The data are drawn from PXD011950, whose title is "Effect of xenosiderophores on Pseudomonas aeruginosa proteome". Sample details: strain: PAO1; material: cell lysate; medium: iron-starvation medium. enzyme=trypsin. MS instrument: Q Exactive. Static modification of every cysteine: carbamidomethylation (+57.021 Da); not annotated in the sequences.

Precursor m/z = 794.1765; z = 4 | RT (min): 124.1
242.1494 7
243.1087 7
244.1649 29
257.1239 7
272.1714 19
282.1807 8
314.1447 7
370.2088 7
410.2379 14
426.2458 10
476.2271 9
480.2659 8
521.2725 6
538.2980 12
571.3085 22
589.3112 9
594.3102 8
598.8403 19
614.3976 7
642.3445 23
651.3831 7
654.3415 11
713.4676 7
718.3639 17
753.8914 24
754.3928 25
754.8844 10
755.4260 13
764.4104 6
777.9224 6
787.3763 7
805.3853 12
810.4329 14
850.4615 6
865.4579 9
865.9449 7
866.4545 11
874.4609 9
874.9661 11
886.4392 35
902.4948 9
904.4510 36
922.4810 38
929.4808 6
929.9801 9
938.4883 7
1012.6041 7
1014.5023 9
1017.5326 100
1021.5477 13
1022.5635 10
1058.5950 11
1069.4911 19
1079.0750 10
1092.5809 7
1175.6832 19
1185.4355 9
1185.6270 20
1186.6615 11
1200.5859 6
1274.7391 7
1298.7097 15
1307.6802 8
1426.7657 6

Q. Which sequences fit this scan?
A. [-17.0265]-QAGVHIESVLPALQQLAQGGTAVGTGINAHPR, probability 99%

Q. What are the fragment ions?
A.
m/z 272.17: y2+
m/z 480.27: y4+
m/z 594.31: y5+
m/z 764.41: y7+
m/z 865.46: y8+
m/z 922.48: y9+
m/z 1021.55: y10+
m/z 1092.58: y11+
m/z 1307.68: y14+
m/z 654.34: y14++
m/z 753.89: y16++
m/z 810.43: y17++
m/z 874.46: y18++
m/z 938.49: y19++
m/z 1079.08: y22++
m/z 476.23: b5+
m/z 589.31: b6+
m/z 805.39: b8+
m/z 904.45: b9+
m/z 1017.53: b10+
m/z 1185.63: b12+
m/z 1298.71: b13+
m/z 1426.77: b14+
m/z 777.92: b15++
m/z 865.94: y18-NH3++
m/z 929.48: y19-H2O++
m/z 929.98: y19-NH3++
m/z 787.38: b8-H2O+
m/z 886.44: b9-H2O+
m/z 242.15: internal LQ
m/z 243.11: internal QGG
m/z 257.12: internal QQ
m/z 282.18: internal LPA
m/z 314.14: internal AQGG
m/z 370.21: internal LQQ
m/z 410.24: internal PALQ
m/z 538.30: internal PALQQ
m/z 651.38: internal PALQQL
m/z 754.39: y16++ iso1
m/z 866.45: y18-NH3++ iso1
m/z 874.97: y18++ iso1